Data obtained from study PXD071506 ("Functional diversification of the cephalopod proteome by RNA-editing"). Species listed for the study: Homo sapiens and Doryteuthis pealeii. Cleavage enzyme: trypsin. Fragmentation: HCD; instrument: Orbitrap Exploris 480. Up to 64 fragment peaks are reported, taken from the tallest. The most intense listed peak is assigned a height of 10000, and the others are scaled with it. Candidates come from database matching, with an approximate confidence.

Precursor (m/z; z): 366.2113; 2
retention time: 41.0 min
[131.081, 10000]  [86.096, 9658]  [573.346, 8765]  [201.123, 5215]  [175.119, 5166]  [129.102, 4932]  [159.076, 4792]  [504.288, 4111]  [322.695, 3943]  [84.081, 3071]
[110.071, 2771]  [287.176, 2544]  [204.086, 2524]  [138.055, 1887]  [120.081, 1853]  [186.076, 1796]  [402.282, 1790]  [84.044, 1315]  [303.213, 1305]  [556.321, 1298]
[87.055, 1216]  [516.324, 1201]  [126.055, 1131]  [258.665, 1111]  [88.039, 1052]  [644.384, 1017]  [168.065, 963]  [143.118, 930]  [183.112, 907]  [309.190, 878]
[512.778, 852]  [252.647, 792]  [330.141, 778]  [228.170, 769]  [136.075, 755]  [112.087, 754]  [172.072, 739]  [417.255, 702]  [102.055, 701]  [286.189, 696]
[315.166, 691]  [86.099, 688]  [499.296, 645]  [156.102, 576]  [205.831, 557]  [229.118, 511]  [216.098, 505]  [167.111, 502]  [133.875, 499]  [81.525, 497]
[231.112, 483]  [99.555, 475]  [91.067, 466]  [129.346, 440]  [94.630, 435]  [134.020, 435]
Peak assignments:
ion	m/z
y1	175.119
y2	303.213
y3	402.282
y4	516.324
y4^2	258.665
y5	573.346
y5^2	287.176
y6	644.384
y6^2	322.695
b2	159.076
b3	216.098
b4	330.141
y2-17	286.189
y4-17	499.296
y5-17	556.321
a2	131.081
int. GN	172.072
int. VK	228.170
K-17 immonium	84.081
N immonium	87.055
R-17 immonium	112.087
Candidate: SAGNVKR (confidence 99%)
Modifications: none
Elemental formula: C29H54N12O10
Theoretical neutral mass: 730.4086 Da
Precursor mass error: -0.7 ppm
Matched intensity: 50%
Bonds covered: 6 of 6
Source protein: Cytoplasmic dynein 1 heavy chain 1 (DYNC1H1, Q14204)
Protein positions: 2099-2105
Measured neutral mass: 730.408 Da
Cleavage: one end was not made by the enzyme